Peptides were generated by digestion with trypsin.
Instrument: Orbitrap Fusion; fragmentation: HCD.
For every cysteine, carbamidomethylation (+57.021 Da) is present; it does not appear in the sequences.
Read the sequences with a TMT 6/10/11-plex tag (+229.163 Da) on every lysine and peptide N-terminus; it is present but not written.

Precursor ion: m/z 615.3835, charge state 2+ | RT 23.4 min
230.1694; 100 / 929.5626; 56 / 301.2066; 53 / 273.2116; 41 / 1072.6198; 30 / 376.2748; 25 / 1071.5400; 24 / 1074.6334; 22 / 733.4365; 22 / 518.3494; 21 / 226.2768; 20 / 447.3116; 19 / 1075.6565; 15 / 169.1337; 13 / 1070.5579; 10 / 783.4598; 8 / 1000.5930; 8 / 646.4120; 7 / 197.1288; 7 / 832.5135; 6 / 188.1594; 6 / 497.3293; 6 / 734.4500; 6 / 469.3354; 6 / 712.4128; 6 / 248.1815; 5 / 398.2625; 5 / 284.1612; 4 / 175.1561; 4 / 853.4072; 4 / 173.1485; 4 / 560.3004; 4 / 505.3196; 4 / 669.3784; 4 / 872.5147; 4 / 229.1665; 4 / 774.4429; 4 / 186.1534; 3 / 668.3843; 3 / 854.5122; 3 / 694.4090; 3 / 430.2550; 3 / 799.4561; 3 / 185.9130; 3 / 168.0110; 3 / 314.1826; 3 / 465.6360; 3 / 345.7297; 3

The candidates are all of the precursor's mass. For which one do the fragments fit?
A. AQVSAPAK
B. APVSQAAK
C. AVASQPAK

It's B: APVSQAAK.

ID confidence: very strong
Fragment matches:
- 230.1694: cleaved tag
- 929.5626: y7
- 301.2066: b1
- 273.2116: a1
- 376.2748: y1
- 733.4365: y5
- 518.3494: y3
- 447.3116: y2
- 169.1337: PV-CO internal
- 783.4598: b6
- 646.4120: y4
- 197.1288: PV internal
- 832.5135: y6
- 497.3293: b3
- 469.3354: a3
- 712.4128: b5
- 398.2625: b2
- 284.1612: PVS internal
- 694.4090: b5-H2O